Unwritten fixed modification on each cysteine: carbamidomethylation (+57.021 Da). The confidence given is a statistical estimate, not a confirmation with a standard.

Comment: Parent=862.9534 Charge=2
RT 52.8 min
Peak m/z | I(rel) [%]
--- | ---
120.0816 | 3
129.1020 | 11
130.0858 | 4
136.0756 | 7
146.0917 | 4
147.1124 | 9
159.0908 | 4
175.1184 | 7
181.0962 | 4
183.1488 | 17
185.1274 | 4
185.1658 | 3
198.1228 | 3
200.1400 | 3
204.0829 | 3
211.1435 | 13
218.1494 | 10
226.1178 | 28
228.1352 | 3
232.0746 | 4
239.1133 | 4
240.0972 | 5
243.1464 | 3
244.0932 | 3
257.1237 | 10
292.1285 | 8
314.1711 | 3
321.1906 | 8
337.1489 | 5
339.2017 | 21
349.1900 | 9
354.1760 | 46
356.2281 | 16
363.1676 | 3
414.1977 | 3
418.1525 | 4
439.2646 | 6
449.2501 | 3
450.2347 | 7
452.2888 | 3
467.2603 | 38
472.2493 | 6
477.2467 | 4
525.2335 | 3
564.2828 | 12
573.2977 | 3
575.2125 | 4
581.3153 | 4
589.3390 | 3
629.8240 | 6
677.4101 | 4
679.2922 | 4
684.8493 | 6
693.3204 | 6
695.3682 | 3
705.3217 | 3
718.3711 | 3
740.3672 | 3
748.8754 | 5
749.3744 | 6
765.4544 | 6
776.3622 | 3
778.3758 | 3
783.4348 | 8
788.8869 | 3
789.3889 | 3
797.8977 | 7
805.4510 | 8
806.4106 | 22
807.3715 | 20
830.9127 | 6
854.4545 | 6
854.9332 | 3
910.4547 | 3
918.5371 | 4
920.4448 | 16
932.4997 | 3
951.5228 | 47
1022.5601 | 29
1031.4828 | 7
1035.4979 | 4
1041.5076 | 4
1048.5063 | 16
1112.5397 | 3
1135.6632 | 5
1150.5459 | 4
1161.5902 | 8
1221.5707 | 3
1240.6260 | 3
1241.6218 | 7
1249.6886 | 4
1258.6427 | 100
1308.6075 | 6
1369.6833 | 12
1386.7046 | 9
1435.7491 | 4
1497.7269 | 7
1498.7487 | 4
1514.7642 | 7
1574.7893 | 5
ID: LPQQPIQLNESQMAK (prob. 99%)
Chemical formula: C74H125N21O24S
Calculated monoisotopic mass: 1723.8927 Da
Matched intensity: 64%
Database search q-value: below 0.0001
From protein: TOM1-like protein 2 (A0A7M7G7Z7)
Residues the ladder does not order: none
Peak identities:
129.1020 → y1-H2O
130.0858 → y1-NH3
147.1124 → y1
183.1488 → a2
198.1228 → PQ-CO internal
200.1400 → y2-H2O
211.1435 → b2
218.1494 → y2
226.1178 → PQ internal
228.1352 → LN internal
244.0932 → NE internal
257.1237 → QQ internal
321.1906 → b3-H2O
339.2017 → b3
349.1900 → y3
354.1760 → PQQ internal
439.2646 → a4
449.2501 → b4-H2O
450.2347 → b4-NH3
452.2888 → PIQL internal
467.2603 → b4
477.2467 → y4
564.2828 → y5
629.8240 → y11++
684.8493 → y12-H2O++
693.3204 → y6
695.3682 → PIQLNE internal
748.8754 → y13-H2O++
749.3744 → y13-NH3++
797.8977 → y14-NH3++
805.4510 → b7
806.4106 → y14++
807.3715 → y7
918.5371 → b8
920.4448 → y8
1031.4828 → y9-NH3
1048.5063 → y9
1161.5902 → y10
1240.6260 → y11-H2O
1241.6218 → y11-NH3
1258.6427 → y11
1369.6833 → y12-NH3
1386.7046 → y12
1497.7269 → y13-NH3
1514.7642 → y13

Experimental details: organism=Nasonia vitripennis. The proteins were cleaved with trypsin. The instrument used was Q Exactive HF.